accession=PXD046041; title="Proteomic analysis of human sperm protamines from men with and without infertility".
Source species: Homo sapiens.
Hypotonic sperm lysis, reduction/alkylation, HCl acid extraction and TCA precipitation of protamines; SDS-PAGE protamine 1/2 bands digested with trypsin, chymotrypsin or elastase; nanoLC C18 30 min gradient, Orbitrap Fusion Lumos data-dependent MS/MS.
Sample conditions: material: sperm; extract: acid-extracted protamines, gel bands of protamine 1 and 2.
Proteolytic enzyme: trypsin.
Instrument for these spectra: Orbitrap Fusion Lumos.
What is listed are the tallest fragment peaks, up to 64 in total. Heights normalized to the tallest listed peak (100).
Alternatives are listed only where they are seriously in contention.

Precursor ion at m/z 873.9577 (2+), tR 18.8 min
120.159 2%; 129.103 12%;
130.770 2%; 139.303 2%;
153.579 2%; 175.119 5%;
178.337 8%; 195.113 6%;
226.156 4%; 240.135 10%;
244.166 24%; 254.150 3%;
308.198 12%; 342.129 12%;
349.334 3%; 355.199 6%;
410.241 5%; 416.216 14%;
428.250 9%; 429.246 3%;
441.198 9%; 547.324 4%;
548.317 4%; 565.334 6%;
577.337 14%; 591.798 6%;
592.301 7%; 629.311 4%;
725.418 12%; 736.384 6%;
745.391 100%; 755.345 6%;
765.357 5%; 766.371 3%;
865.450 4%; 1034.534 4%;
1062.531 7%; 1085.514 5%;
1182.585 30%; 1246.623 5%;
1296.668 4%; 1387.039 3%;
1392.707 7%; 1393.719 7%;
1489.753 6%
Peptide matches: {"EKPPLPAC(+57.02)EPSLPSPK": 0.90}
Elemental formula: C78H127N19O24S | Theoretical neutral mass: 1745.9022 Da | Error: -0.8 ppm | Share of listed intensity explained: 70% | Bond coverage: 7 of 15 | Protein match: Cylicin-1 (CYLC1, P35663) | Position in protein: 605-620 | Taxon: Homo sapiens | Residues whose order the peaks leave open: E1-K2, P4-L5, A7-E9, P10-L12, P13-S14, P15-K16
Marked peaks:
- y2, 244.166
- y4, 428.250
- y7, 725.418
- y10, 1085.514
- y11, 1182.585
- y11^2, 591.798
- y13, 1392.707
- y14, 1489.753
- y14^2, 745.391
- b3, 355.199
- b5, 565.334
- y1-H2O, 129.103
- y2-H2O, 226.156
- y4-H2O, 410.241
- y14-H2O^2, 736.384
- b2-H2O, 240.135
- b5-H2O, 547.324
- b5-NH3, 548.317
- p-NH3^2, 865.450
- internal PP, 195.113
- internal PPL, 308.198
- y11^2+i, 592.301
- y13+i, 1393.719